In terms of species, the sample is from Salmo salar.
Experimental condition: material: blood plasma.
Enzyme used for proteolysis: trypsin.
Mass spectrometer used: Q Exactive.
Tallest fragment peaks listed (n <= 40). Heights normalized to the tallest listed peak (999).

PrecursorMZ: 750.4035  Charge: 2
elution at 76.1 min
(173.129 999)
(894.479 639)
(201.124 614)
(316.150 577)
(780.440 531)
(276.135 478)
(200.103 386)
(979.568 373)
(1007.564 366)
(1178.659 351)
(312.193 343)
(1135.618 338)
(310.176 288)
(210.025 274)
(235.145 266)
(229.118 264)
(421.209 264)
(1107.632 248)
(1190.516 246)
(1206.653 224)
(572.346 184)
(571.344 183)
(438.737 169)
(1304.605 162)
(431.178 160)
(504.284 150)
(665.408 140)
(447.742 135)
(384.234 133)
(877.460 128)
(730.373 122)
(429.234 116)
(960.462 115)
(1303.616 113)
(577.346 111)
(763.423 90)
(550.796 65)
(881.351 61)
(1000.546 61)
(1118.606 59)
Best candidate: QVRPIADNLQAQF, confident
Modifications: none
Elemental formula: C66H106N20O20
Error: +2.1 ppm
Matched intensity: 43%
Cleavages seen: 7 of 12
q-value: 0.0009
Protein: Type-4 ice-structuring protein LS-12 (AFP4, B5XDA4)
Observed mass: 1498.792 Da
Peptide ends: one end was not made by the enzyme
Explained peaks: [(276.135, "y2-H2O"), (384.234, "b3"), (438.737, "b8-H2O 2+"), (447.742, "b8 2+"), (504.284, "b9 2+"), (577.346, "b5-NH3"), (665.408, "b6"), (780.440, "b7"), (877.460, "b8-NH3"), (894.479, "b8"), (979.568, "a9"), (1007.564, "b9"), (1107.632, "a10"), (1118.606, "b10-NH3"), (1135.618, "b10"), (1178.659, "a11"), (1206.653, "b11")]